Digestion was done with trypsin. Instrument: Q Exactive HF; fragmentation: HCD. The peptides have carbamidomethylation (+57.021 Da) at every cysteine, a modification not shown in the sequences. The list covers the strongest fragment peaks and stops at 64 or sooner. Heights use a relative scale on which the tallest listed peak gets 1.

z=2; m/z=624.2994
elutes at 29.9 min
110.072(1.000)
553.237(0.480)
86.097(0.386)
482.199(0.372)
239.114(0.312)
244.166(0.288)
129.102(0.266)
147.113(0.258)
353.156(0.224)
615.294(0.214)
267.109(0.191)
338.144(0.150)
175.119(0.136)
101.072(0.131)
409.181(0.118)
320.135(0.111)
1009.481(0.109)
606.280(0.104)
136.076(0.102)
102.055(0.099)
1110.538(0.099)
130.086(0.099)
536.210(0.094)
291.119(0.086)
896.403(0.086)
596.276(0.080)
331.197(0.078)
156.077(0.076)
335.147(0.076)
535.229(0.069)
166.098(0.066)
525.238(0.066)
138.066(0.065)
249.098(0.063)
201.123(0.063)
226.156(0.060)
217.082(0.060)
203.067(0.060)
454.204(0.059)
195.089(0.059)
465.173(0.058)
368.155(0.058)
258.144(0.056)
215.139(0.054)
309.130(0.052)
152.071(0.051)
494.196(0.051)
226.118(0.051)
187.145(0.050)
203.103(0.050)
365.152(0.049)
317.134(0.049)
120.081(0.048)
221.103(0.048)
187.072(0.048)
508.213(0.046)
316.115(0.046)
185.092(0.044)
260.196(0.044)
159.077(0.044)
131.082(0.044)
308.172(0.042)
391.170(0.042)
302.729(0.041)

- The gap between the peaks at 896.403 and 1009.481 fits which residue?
  A gap of 113.078 fits leucine or isoleucine (L/I), residue mass 113.084.

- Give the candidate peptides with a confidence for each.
  - HTIGEEYSSPK	confident

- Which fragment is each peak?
  147.113 [y1], 244.166 [y2], 331.197 [y3], 896.403 [y8], 1009.481 [y9], 1110.538 [y10], 239.114 [b2], 129.102 [y1-H2O], 130.086 [y1-NH3], 226.156 [y2-H2O], 221.103 [b2-H2O], 615.294 [precursor-H2O++], 159.077 [internal GE-CO], 185.092 [internal SP], 187.072 [internal GE], 187.145 [internal TI-CO], 215.139 [internal TI], 316.115 [internal GEE], 86.097 [imm. L/I], 102.055 [imm. E], 110.072 [imm. H], 136.076 [imm. Y]

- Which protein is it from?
  OTU domain-containing protein (otub-3, F5GU86, Caenorhabditis elegans), residues 295 to 305.

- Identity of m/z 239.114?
  At m/z 239.114: b2, corresponding to the first 2 residues (HT), charge 1+.

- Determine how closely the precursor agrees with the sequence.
  Theoretical m/z 624.2988; mass error +1.0 ppm.

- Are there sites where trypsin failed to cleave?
  No.